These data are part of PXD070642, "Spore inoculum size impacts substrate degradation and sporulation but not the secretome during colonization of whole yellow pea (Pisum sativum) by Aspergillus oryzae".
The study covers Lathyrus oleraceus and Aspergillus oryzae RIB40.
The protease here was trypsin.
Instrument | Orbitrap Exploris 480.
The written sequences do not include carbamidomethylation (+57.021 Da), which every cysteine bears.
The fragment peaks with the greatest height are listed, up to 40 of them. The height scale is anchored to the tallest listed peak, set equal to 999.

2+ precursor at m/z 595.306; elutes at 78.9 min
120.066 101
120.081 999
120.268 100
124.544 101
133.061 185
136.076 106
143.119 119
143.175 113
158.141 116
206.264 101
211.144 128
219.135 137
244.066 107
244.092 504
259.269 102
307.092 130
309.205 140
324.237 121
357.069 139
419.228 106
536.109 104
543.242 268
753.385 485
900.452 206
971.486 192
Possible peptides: {"DQLDAPLFAVT": "99%"}
Monoisotopic mass: 1188.6027 Da; Backbone bonds with an ion: 6 of 10; Organism: Aspergillus oryzae; Cleavage: one end was not made by the enzyme
Ions assigned: y1 120.07, Imm-F 120.08, int PL 211.14, y2 219.14, b2 244.09, y4-H2O 419.23, b5 543.24, b7 753.39, b8 900.45, b9 971.49